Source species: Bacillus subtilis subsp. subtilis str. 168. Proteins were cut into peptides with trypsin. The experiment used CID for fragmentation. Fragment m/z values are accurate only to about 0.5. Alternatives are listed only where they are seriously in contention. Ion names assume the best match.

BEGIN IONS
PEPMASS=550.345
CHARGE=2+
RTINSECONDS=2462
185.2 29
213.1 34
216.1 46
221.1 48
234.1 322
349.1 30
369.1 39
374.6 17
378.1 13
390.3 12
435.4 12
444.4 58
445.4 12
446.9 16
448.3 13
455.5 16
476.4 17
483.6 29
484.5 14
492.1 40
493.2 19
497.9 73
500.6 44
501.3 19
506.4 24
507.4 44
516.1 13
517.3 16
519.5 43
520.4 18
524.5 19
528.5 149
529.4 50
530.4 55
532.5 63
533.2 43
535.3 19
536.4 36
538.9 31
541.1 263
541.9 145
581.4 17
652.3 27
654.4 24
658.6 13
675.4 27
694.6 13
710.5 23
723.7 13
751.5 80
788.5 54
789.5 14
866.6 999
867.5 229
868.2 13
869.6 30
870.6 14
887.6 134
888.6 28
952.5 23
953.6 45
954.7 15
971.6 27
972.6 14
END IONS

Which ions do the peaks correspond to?
* 234.1 = y2 +SK
* 349.1 = y3 +D
* 675.4 = y6 +RAV
* 788.5 = y7 +L
* 887.6 = y8 +V
* 444.4 = y8^2
* 213.1 = b2 +VI
* 652.3 = b6
* 751.5 = b7 +V
* 866.6 = b8 +D
* 953.6 = b9 +S
* 216.1 = y2-H2O
* 869.6 = y8-H2O
* 185.2 = a2
* 541.1 = precursor-H2O^2
* 789.5 = y7 isotope
* 867.5 = b8 isotope
* 888.6 = y8 isotope
* 954.7 = b9 isotope

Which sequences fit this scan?
VIVLRAVDSK [0.99]

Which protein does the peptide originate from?
Protein translocase subunit SecA (secA, P28366), residues 714 to 723.

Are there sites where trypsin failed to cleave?
1: after R5.

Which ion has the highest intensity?
It is b8 at m/z 866.6: the first 8 residues (VIVLRAVD), charge 1+.